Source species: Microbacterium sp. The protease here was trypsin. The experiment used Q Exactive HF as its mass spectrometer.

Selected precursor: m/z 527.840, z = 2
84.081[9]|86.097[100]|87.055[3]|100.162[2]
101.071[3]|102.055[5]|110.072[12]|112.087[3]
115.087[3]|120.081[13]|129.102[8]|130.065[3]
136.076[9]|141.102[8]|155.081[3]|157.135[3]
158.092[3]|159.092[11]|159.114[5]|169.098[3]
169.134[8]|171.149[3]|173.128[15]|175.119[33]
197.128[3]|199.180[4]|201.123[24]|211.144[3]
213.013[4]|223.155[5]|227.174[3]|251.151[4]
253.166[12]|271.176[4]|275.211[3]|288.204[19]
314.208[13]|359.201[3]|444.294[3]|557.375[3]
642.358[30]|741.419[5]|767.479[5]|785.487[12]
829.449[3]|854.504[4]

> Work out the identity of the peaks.
y1+ +R = 175.119, y2+ +L = 288.204, y4+ +GV = 444.294, y5+ +L = 557.375, y7+ +DI = 785.487, b7+ = 767.479, y1-NH3+ = 158.092, y2-NH3+ = 271.176, b2-NH3+ = 253.166, IL-CO internal = 199.180, IL internal = 227.174, Imm-L/I = 86.097, Imm-R-NH3 = 112.087

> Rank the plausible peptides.
* LRDILGVLR: 99%

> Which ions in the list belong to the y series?
y1, y2, y4, y5 and y7.

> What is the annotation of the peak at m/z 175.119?
m/z 175.119 = y1+; the last residue (R), charge 1+.

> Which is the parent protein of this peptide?
Multifunctional oxoglutarate decarboxylase/oxoglutarate dehydrogenase thiamine pyrophosphate-binding subunit/dihydrolipoyllysine-residue succinyltransferase subunit (kgd, A0A2T7WZG9, Microbacterium testaceum), residues 455 to 463; the same sequence is also encoded elsewhere (other genes: 4).

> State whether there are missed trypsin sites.
The missed-cleavage count is 1, with no cut after R2.